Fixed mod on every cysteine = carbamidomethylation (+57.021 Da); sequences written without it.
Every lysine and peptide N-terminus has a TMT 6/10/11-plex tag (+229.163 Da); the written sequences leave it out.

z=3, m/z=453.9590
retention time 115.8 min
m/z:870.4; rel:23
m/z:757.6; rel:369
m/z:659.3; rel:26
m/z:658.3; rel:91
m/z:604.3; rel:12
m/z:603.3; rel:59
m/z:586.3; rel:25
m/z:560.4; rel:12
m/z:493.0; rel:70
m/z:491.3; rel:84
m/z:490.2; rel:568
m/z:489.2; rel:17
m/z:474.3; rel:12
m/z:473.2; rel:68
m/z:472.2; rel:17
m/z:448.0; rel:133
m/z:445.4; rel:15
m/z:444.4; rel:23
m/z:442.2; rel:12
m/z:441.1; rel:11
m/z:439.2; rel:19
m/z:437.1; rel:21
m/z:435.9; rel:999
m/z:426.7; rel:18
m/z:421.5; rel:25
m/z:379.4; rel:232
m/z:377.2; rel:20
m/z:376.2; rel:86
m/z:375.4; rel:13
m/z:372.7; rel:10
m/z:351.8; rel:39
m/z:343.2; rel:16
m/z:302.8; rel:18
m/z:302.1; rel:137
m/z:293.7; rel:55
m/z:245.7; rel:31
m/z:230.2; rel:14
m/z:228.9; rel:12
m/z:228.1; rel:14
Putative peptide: SVLEVINK - toss-up; alternatively SVIEVINK - long shot
Ion assignments for the leading candidate: [(376.2, "y1"), (490.2, "y2"), (245.7, "y2^2"), (603.3, "y3"), (302.1, "y3^2"), (351.8, "y4^2"), (658.3, "b4"), (379.4, "b5^2"), (870.4, "b6"), (435.9, "b6^2"), (493.0, "b7^2"), (586.3, "y3-NH3"), (448.0, "precursor-H2O^3"), (377.2, "y1+i"), (491.3, "y2+i"), (604.3, "y3+i"), (659.3, "b4+i")]

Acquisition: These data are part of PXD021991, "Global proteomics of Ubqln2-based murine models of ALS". The study covers Homo sapiens and Mus musculus. The protease here was trypsin. How were the ions fragmented? By CID. The fragment scans are low resolution (about ±0.5 m/z).